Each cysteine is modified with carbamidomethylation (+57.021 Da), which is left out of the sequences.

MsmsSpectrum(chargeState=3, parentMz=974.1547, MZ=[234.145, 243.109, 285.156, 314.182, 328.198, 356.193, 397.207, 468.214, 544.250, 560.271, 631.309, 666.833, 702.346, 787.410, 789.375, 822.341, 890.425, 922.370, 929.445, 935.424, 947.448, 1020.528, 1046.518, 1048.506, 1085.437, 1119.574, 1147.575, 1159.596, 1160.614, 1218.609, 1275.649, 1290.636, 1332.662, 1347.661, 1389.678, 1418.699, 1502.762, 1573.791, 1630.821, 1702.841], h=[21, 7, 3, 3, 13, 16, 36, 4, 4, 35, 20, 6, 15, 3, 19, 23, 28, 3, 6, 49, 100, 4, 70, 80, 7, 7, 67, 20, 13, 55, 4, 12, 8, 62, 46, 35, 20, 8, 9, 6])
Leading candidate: SGQRDYDIIVAGGGLAGMIVGTSAAYYSK
ID confidence: confident
Other possibilities: none found
Mods: none
Formula: C128H202N34O42S
Theoretical neutral mass: 2919.4437 Da
Share of listed intensity explained: 94%
Bonds covered: 22 of 28
Measured neutral mass: 2919.442 Da
Residues whose order the peaks leave open: S1-D5, Y6-D7, S28-K29
Peak labels: 234.145 = y2 | 397.207 = y3 | 560.271 = y4 | 631.309 = y5 | 702.346 = y6 | 789.375 = y7 | 890.425 = y8 | 947.448 = y9 | 1046.518 = y10 | 1159.596 = y11 | 1290.636 = y12 | 1347.661 = y13 | 1418.699 = y14 | 1702.841 = y18 | 544.250 = b5 | 822.341 = b7 | 935.424 = b8 | 468.214 = b8++ | 1048.506 = b9 | 1147.575 = b10 | 1218.609 = b11 | 1275.649 = b12 | 1332.662 = b13 | 666.833 = b13++ | 1389.678 = b14 | 1502.762 = b15 | 1573.791 = b16 | 787.410 = b16++ | 1630.821 = b17 | 929.445 = y9-H2O | 1119.574 = a10 | 243.109 = AGGG internal | 285.156 = VAGG internal

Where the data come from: The biological source of the sample is Nitrososphaera viennensis EN76. Sample conditions: strain: EN76; material: cells; treatment: copper limitation (TETA chelator); time: 13 days; extract: TRIzol protein extract. The digesting enzyme was trypsin. The mass spectrometer was Q Exactive Plus. Fragment m/z values are singly charged equivalents where a charge could be assigned, and as recorded otherwise.